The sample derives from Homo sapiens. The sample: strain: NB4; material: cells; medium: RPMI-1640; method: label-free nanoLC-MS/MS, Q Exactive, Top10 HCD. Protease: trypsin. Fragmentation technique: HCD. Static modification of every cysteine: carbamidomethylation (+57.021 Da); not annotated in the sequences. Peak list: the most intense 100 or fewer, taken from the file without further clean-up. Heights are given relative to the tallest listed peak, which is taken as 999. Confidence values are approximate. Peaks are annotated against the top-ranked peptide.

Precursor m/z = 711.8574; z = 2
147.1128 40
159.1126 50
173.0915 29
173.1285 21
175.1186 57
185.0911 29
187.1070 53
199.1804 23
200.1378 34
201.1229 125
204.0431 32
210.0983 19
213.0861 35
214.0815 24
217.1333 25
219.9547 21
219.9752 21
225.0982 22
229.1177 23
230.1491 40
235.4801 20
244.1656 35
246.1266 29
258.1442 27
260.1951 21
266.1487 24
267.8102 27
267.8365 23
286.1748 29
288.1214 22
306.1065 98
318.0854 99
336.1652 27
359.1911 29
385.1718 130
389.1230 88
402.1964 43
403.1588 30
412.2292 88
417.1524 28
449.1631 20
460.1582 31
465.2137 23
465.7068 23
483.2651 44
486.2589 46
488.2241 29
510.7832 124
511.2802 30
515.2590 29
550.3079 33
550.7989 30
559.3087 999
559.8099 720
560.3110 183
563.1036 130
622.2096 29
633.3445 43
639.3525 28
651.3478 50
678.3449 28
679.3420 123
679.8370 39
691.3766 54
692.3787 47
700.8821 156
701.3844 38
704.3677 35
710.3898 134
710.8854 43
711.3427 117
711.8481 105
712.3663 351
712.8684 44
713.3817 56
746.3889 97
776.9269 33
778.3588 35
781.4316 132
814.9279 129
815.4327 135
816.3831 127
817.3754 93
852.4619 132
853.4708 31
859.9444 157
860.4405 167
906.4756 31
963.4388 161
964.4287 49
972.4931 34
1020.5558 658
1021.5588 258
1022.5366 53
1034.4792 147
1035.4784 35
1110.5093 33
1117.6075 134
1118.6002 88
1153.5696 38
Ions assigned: y1 +K = 147.11 | y3 +HQ = 412.23 | y4 +A = 483.27 | y7 +AQV = 781.43 | y8 +A = 852.46 | y10 +PA = 1020.56 | y10^2+ = 510.78 | y11 +P = 1117.61 | y11^2+ = 559.31 | b2 +[+43.0058]-DF = 306.11 | b3 +P = 403.16 | y2-NH3 = 258.14 | y9-NH3 = 906.48 | y11-NH3^2+ = 550.80 | PPA internal = 266.15 | y10^2+ 13C = 511.28 | y11^2+ 13C = 559.81 | y11^2+ 13C2 = 560.31 | y8 13C = 853.47 | y10 13C = 1021.56
Hits:
* [+43.0058]-DFPPAAAQVAHQK (high, 99%)
PTMs: carbamylation on the N-terminus | Theoretical neutral mass: 1421.7052 Da | Precursor mass error: -3.5 ppm | Cleavages seen: 7 of 12 | Protein: Death-associated protein 1 (DAP, P51397) | Protein's organism: Homo sapiens | Measured neutral mass: 1421.700 Da